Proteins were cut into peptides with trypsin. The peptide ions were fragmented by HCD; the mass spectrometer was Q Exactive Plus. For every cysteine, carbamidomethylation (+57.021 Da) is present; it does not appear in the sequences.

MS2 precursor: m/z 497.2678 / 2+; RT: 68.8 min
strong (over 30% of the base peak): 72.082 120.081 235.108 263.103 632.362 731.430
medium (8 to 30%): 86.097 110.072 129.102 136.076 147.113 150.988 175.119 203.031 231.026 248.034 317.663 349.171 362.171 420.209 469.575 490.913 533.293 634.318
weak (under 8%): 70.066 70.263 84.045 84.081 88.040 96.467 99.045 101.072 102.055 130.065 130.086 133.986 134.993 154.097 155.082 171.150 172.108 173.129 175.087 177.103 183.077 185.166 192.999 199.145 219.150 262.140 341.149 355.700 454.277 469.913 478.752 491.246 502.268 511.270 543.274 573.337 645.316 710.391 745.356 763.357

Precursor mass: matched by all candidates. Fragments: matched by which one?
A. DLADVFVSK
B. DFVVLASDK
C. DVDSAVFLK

B, i.e. DFVVLASDK. Tally of matched b and y ions: 1 for A, 9 for B and 1 for C.

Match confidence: 99%
What each peak is: 72.082 imm. V | 84.081 imm. K-NH3 | 86.097 imm. L/I | 88.040 a(1) | 120.081 imm. F | 129.102 y(1)-H2O | 130.086 y(1)-NH3 | 147.113 y(1) | 171.150 internal VV-CO | 199.145 internal VV | 235.108 a(2) | 262.140 y(2) | 263.103 b(2) | 349.171 y(3) | 362.171 b(3) | 420.209 y(4) | 533.293 y(5) | 632.362 y(6) | 731.430 y(7)